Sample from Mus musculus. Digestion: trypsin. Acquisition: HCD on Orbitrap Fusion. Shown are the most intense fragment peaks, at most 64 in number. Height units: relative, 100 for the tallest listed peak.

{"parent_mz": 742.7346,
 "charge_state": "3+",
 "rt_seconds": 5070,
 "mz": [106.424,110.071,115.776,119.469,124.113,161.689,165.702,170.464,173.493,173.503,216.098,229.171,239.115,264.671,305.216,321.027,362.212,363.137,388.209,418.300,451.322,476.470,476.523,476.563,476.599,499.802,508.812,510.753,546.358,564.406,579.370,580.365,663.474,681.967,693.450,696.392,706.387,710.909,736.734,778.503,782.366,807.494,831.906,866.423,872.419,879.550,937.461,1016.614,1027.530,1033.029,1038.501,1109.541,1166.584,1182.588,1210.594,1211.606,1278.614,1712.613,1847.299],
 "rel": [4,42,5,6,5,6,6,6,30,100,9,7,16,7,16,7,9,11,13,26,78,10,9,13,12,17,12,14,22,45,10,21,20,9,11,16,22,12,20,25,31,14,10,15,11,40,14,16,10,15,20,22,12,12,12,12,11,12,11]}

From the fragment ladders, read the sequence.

The precursor at m/z 742.7346, charge 3+, has a neutral mass of 2225.182 Da.

We read the y series from the C-terminus, starting from water plus a proton (19.018):
y1 451.322: +432.304 = K(+304.21)
y2 564.406: +113.084 = L/I
y3 663.474: +99.068 = V
y4 778.503: +115.029 = D
y5 879.550: +101.047 = T
y6 1016.614: +137.064 = H
Final y -> MH+: 1209.58 = a stretch that the mass alone does not identify

b series, N-terminal end first, starting from the mass of a proton (1.007):
b1 418.300: +417.293 = L/I with the terminal +304.21
b2 546.358: +128.058 = Q
b3 706.387: +160.029 = C(+57.02)
b4 866.423: +160.036 = C(+57.02)
b5 937.461: +71.038 = A
b6 1038.501: +101.040 = T
b7 1109.541: +71.040 = A
b8 1210.594: +101.053 = T

Sequence matched: [TMTpro]-LQC[Carbamidomethyl]C[Carbamidomethyl]ATATHTDVLK[TMTpro] (theoretical mass 2225.179 Da). The steps do not tell L from I, so the letters chosen there are not shown by the ladders.

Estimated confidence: 99%
Labelled peaks: 451.322 y1 +K[TMTpro] | 564.406 y2 +L | 663.474 y3 +V | 778.503 y4 +D | 879.550 y5 +T | 1016.614 y6 +H | 508.812 y6^2 | 418.300 b1 +[TMTpro]-L | 546.358 b2 +Q | 706.387 b3 +C[Carbamidomethyl] | 866.423 b4 +C[Carbamidomethyl] | 937.461 b5 +A | 1038.501 b6 +T | 1109.541 b7 +A | 1210.594 b8 +T | 782.366 b11^2 +HTD | 831.906 b12^2 +V | 499.802 y6-H2O^2 | 736.734 precursor-H2O^3 | 239.115 int TH | 110.071 Imm-H | 305.216 tag ion | 1211.606 b8 13C